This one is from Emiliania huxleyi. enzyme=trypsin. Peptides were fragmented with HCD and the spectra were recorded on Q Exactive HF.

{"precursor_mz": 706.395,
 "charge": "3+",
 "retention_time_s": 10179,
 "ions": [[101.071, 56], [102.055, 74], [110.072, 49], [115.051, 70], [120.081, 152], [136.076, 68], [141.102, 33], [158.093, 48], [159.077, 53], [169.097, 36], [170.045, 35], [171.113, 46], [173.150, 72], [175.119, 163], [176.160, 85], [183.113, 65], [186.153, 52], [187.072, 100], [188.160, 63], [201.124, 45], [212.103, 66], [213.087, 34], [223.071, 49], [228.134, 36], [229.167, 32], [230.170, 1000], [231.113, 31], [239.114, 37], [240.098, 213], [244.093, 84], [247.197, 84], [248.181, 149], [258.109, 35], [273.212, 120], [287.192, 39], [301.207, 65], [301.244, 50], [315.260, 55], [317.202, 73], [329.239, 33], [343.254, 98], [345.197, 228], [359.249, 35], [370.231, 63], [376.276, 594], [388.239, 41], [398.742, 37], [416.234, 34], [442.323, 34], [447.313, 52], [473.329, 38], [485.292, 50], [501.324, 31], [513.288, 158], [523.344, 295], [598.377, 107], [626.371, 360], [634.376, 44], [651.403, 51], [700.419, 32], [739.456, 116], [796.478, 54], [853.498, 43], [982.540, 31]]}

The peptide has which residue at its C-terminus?
K = lysine.

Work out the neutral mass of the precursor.
First m/z − 1.00728, then × 3: 2116.163 Da.

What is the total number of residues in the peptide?
15 residues in total.

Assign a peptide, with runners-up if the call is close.
(tmt)-DPALLGGEQVEQQFK(tmt)
ID confidence: 99%
Other possibilities: n/a

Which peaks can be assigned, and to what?
imm(Q): 101.071
imm(E): 102.055
imm(F): 120.081
LGG internal: 228.134
tag ion: 230.170
GGE internal: 244.093
a1: 317.202
b1: 345.197
y1-NH3: 359.249
y1: 376.276
a3: 485.292
b3: 513.288
y2: 523.344
a4: 598.377
b4: 626.371
y3-NH3: 634.376
y3: 651.403
b5: 739.456
b6: 796.478
b7: 853.498
b8: 982.540

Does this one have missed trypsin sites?
Missed sites: 0.

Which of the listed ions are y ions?
y1, y2 and y3.

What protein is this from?
SAM domain-containing protein (EMIHUDRAFT_444262, R1ENU4), residues 397 to 411.

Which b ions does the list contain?
b1, b3, b4, b5, b6, b7 and b8.